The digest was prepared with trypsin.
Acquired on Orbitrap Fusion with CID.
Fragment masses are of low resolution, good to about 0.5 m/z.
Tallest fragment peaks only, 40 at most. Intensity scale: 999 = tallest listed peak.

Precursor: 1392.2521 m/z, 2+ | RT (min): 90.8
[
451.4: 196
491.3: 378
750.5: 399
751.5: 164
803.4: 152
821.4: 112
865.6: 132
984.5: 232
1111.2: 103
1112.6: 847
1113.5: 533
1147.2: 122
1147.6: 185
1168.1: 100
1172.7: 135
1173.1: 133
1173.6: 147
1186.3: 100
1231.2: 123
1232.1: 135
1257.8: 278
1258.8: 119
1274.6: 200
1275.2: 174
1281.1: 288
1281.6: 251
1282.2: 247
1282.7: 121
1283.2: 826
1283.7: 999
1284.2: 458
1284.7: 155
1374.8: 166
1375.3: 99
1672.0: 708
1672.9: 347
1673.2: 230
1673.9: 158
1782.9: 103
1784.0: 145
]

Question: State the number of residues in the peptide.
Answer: The peptide is 15 residues long.

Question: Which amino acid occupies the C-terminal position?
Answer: Lysine, written K.

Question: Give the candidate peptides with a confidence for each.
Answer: [iTRAQ8plex]-ADTQTYQPYNK[iTRAQ8plex]DWIK[iTRAQ8plex] (confident)

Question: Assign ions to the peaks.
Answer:
y1+ 451.4
y3+ 750.5
y4+ 865.6
y8+ 1672.0
y13++ 1147.6
b2+ 491.3
b5+ 821.4
b6+ 984.5
b7+ 1112.6
b5-H2O+ 803.4
y3+ isotope 751.5
b7+ isotope 1113.5
y8+ isotope 1672.9

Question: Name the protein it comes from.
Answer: Enhancer of rudimentary homolog (Erh, A0A8I6GLN9), residues 93 to 107.

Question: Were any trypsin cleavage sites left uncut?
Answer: The chain stayed uncut after K11, which makes 1.

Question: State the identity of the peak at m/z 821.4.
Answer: Peak m/z 821.4 -> b5+: the first 5 residues (ADTQT), charge 1+.

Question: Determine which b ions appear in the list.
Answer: b2, b5, b6 and b7.